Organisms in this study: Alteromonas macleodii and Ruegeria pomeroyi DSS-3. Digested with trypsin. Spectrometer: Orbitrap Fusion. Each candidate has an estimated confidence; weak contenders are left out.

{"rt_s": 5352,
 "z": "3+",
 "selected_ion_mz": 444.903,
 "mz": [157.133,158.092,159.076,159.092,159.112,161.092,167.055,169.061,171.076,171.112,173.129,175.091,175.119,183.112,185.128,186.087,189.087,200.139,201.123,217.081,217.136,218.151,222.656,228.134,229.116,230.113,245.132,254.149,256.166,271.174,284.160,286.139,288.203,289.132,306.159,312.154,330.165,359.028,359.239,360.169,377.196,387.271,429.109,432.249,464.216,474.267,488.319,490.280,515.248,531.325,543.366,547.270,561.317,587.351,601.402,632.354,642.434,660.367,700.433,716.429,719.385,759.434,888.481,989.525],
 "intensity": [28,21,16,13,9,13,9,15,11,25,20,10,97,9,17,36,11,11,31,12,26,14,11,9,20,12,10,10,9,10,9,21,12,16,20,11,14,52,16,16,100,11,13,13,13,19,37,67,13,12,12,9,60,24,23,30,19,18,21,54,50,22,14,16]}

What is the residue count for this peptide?
Peptide length = 13 residues.

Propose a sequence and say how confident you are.
ANLDTVSAAIAMR
Reliability: almost certain
Could also be: none

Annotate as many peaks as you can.
158.09 = a2+ | 169.06 = b2-NH3+ | 175.12 = y1+ | 186.09 = b2+ | 230.11 = SAA internal | 256.17 = AAI internal | 271.17 = a3+ | 289.13 = y2-NH3+ | 306.16 = y2+ | 312.15 = LDT-H2O internal | 330.17 = LDT internal | 360.17 = y3-NH3+ | 377.20 = y3+ | 490.28 = y4+ | 515.25 = b5+ | 561.32 = y5+ | 632.35 = y6+ | 719.39 = y7+
Another precursor seems to contribute: TSLLDAIR, charge 2, m/z 444.76; its peaks: 189.09 = b2+ | 288.20 = y2+ | 359.24 = y3+ | 474.27 = y4+ | 587.35 = y5+ | 700.43 = y6+